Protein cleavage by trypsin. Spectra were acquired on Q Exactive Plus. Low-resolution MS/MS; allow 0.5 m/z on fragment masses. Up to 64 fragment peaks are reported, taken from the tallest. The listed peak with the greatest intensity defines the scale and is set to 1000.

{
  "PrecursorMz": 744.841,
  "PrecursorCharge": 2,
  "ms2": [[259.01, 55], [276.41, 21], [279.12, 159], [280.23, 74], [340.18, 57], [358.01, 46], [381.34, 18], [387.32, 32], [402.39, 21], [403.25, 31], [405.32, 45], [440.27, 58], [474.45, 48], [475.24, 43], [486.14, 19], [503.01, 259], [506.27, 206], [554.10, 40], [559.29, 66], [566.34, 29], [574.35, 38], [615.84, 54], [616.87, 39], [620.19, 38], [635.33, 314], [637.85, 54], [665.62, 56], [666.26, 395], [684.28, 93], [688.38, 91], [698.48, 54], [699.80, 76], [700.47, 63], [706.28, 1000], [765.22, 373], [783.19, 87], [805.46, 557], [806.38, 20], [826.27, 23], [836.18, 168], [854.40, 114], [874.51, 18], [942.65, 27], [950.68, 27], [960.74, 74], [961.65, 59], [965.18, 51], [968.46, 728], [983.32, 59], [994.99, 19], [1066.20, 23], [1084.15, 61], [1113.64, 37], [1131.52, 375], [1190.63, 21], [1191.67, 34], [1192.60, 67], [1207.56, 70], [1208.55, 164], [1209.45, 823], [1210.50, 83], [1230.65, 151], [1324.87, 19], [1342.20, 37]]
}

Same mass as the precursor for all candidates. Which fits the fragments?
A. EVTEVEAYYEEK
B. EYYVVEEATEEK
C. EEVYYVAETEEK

Choice C, EEVYYVAETEEK. Matches among the b and y ions: 4 for A, 8 for B and 20 for C.

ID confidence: 99%
Peak labels: 259.01 = b2 | 340.18 = b3-18 | 403.25 = y7^2+ | 405.32 = y3 | 506.27 = y4 | 566.34 = y9^2+ | 615.84 = y10^2+ | 635.33 = y5 | 666.26 = b5-18 | 684.28 = b5 | 688.38 = y6-18 | 706.28 = y6 | 783.19 = b6 | 805.46 = y7 | 806.38 = y7 M+1 | 854.40 = b7 | 968.46 = y8 | 983.32 = b8 | 1113.64 = y9-18 | 1131.52 = y9 | 1230.65 = y10